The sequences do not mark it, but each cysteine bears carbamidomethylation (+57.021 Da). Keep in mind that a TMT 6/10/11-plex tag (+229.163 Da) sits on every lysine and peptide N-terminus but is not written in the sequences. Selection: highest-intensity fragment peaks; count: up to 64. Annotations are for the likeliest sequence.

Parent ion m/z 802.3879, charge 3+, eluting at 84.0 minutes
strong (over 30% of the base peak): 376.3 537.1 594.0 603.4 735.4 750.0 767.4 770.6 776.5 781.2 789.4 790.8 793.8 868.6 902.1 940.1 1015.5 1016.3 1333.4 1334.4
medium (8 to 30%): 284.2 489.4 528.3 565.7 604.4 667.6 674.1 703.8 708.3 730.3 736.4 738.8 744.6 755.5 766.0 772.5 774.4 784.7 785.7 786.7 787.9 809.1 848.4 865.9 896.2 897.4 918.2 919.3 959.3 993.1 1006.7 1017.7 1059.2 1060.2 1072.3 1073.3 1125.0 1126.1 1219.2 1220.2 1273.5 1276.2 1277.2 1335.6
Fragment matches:
376.3: y1
489.4: y2
603.4: y3
789.4: y4
537.1: y7 2+
565.7: y8 2+
594.0: y9 2+
674.1: y10 2+
755.5: y11 2+
667.6: b9 2+
744.6: b11 2+
809.1: b12 2+
902.1: b13 2+
1015.5: b15 2+
735.4: b11-H2O 2+
1006.7: b15-H2O 2+
604.4: y3 iso1
Possible identities:
1. QQSYCYCGGPGEWNLK	firm, 99%
Mods: only the fixed ones | Precursor mass error: +3.0 ppm | Bond coverage: 10 of 15 | Source protein: PHD finger protein 1 (PHF1, O43189) | Location: 185-200 | Protein's organism: Homo sapiens | Observed mass: 2404.142 Da | Order not fixed by the main ion series: Q1-C5, P10-G11

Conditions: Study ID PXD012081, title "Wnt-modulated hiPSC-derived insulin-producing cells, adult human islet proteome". The sample was taken from Homo sapiens. Recorded for this sample: run type: fraction series; material: hiPSC-derived pancreatic endocrine cells and adult pancreatic islets (mixed in TMT pool); extract: basic pH reversed-phase peptide fraction. Cleavage enzyme: trypsin. Setup: Orbitrap Fusion, CID. Fragments were measured at unit resolution, so match them within 0.5 m/z.